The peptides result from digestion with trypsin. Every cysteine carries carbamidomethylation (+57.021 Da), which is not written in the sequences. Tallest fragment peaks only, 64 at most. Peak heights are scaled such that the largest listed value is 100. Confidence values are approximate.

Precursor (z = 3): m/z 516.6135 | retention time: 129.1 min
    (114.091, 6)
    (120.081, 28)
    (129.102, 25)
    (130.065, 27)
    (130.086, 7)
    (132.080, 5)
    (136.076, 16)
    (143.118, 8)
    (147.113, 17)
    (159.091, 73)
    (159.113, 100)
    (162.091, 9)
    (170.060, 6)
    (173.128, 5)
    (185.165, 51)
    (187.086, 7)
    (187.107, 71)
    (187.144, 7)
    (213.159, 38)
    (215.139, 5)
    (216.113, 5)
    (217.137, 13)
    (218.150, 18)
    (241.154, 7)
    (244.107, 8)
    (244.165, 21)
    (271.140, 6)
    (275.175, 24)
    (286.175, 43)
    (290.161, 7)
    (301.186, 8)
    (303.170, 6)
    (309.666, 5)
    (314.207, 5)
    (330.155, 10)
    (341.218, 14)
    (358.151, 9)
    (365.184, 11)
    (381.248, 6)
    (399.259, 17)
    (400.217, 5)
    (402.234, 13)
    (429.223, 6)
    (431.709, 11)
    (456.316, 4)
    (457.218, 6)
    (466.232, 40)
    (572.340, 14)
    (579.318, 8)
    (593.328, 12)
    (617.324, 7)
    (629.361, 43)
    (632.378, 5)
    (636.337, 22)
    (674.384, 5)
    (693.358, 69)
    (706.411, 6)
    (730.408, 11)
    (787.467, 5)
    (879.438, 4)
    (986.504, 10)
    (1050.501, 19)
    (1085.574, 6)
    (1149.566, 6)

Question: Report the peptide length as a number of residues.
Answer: 16 residues.

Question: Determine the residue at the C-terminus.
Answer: K, that is, lysine.

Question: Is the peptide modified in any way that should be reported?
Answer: Yes, it carries oxidation on M14.

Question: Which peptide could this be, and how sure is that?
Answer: SVVIVGGGWGGLTM(ox)AK
Probability: 99%

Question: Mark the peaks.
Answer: y1 147.113, y2 218.150, y3 365.184, y4 466.232, y5 579.318, y5++ 290.161, y6 636.337, y7 693.358, y8 879.438, y11 1050.501, y12 1149.566, b2 187.107, b3 286.175, b4 399.259, y1-H2O 129.102, y1-NH3 130.086, y3-CH4SO 301.186, y4-CH4SO 402.234, y6-CH4SO 572.340, y6-H2O++ 309.666, y7-CH4SO 629.361, y8-NH3++ 431.709, y11-CH4SO 986.504, y12-CH4SO 1085.574, b4-H2O 381.248, a2 159.113, internal VI-CO 185.165, internal LT-CO 187.144, internal VI 213.159, internal LT 215.139, internal GW-CO 216.113, internal GW 244.107, internal VGGG 271.140, internal GGGW 358.151, imm(W) 159.091